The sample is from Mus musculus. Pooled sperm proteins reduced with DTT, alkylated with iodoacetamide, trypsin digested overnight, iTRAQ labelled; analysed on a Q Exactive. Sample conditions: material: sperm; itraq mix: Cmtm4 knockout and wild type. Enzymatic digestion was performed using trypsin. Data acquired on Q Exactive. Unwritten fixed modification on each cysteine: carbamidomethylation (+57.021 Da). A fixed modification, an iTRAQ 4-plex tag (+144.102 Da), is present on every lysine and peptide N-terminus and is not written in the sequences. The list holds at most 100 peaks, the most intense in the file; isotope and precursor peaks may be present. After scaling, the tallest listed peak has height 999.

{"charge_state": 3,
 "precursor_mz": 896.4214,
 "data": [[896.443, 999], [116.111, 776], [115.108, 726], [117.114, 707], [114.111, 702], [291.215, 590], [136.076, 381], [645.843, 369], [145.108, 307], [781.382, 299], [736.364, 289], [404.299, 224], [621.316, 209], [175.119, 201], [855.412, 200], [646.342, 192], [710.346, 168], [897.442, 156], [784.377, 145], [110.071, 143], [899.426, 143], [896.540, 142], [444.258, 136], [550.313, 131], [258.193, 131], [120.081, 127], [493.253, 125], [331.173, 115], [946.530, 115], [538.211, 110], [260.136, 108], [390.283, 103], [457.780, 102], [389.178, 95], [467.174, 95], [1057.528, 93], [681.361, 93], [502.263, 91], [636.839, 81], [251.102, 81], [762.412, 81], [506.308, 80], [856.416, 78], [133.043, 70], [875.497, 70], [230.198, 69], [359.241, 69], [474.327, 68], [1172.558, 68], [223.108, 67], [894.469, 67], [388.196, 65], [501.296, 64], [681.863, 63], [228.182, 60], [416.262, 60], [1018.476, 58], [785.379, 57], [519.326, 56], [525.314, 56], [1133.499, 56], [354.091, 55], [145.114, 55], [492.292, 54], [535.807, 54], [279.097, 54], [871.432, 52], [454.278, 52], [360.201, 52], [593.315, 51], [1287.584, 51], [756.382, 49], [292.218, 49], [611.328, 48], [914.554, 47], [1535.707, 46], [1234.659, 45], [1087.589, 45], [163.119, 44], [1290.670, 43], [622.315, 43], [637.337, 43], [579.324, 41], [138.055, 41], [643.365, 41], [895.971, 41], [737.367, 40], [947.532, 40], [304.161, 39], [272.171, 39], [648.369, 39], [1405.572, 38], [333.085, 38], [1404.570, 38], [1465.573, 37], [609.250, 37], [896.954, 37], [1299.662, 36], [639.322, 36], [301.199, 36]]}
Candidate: GYQQYAYDGCDYIALNEDLK (confidence 99%)
PTMs: only the fixed ones; Precursor neutral mass: 2686.242 Da
Identified fragments: 114.111 tag reporter; 115.108 tag reporter; 116.111 tag reporter; 117.114 tag reporter; 133.043 imm(C(cam)); 136.076 imm(Y); 145.108 intact tag; 291.215 y1; 292.218 y1 M+1; 333.085 internal-DGC; 404.299 y2; 493.253 b3; 519.326 y3; 593.315 a4; 621.316 b4; 622.315 b4 M+1; 648.369 y4; 756.382 a5; 762.412 y5; 784.377 b5; 785.379 b5 M+1; 855.412 b6; 856.416 b6 M+1; 875.497 y6; 946.530 y7; 947.532 y7 M+1; 1018.476 b7; 1133.499 b8; 1465.573 b11